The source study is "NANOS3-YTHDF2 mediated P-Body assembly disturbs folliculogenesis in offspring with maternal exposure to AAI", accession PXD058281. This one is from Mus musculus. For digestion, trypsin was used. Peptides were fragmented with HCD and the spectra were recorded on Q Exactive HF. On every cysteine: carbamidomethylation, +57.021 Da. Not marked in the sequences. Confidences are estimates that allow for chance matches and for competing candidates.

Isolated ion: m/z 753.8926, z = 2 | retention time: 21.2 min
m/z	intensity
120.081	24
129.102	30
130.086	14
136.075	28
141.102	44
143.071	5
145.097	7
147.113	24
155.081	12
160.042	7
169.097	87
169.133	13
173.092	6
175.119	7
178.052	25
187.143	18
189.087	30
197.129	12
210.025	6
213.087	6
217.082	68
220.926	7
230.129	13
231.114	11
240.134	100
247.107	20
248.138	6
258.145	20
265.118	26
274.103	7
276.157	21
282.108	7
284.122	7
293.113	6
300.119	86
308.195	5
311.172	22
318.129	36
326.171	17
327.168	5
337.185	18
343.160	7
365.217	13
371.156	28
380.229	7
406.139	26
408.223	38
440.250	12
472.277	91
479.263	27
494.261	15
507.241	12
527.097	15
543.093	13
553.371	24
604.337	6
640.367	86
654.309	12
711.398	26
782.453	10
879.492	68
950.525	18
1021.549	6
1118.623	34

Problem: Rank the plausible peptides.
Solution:
1. SETAPAAPAAPAPVEK (99%)

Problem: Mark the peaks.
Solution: 129.102 -> y1-H2O, 130.086 -> y1-NH3, 141.102 -> internal AP-CO, 145.097 -> internal TA-CO, 147.113 -> y1, 155.081 -> internal TA-H2O, 169.097 -> internal AP, 169.133 -> internal PV-CO, 173.092 -> internal TA, 189.087 -> a2, 197.129 -> internal PV, 217.082 -> b2, 240.134 -> internal APA, 258.145 -> y2-H2O, 276.157 -> y2, 300.119 -> b3-H2O, 311.172 -> internal APAA, 318.129 -> b3, 326.171 -> internal PVE, 337.185 -> internal PAAP, 365.217 -> internal PAPV, 371.156 -> b4-H2O, 408.223 -> internal PAAPA, 440.250 -> y9^2+, 472.277 -> y4, 479.263 -> internal PAAPAA, 494.261 -> internal PAPVE, 640.367 -> y6, 711.398 -> y7, 879.492 -> y9, 950.525 -> y10, 1118.623 -> y12